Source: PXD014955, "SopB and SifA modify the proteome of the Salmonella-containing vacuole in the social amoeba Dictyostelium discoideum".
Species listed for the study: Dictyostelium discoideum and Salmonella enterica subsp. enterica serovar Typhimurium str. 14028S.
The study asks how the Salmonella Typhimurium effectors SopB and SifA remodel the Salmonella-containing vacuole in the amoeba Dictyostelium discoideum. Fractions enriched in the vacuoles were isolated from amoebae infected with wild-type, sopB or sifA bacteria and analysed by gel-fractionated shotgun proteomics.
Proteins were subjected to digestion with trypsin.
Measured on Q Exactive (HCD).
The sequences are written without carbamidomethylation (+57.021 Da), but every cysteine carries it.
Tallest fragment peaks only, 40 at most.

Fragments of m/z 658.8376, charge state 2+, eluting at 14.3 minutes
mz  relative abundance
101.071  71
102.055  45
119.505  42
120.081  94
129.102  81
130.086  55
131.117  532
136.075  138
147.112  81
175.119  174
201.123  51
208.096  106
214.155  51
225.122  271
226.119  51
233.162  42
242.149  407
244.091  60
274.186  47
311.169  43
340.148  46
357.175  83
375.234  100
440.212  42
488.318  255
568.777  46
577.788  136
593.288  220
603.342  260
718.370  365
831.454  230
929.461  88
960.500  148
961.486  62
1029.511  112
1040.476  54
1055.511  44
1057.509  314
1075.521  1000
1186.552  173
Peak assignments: {"101.071": "Imm-Q", "102.055": "Imm-E", "175.119": "y_1", "201.123": "TV internal", "214.155": "a_2", "225.122": "b_2-NH3", "242.149": "b_2", "244.091": "QS(fo) internal", "274.186": "y_2", "340.148": "b_3-NH3", "357.175": "b_3", "375.234": "y_3", "488.318": "y_4", "593.288": "y_10-H2O^2", "603.342": "y_5", "718.370": "y_6", "831.454": "y_7", "960.500": "y_8", "1057.509": "y_9-H2O", "1075.521": "y_9", "1186.552": "y_10-NH3"}
Best match: LQS(fo)ELDDLTVR
Probability correct: 90%
Could also be: nothing close
Formula: C55H93N15O22
Calculated monoisotopic mass: 1315.6620 Da
Precursor mass error: -1.0 ppm
Matched intensity: 70%
Measured neutral mass: 1315.661 Da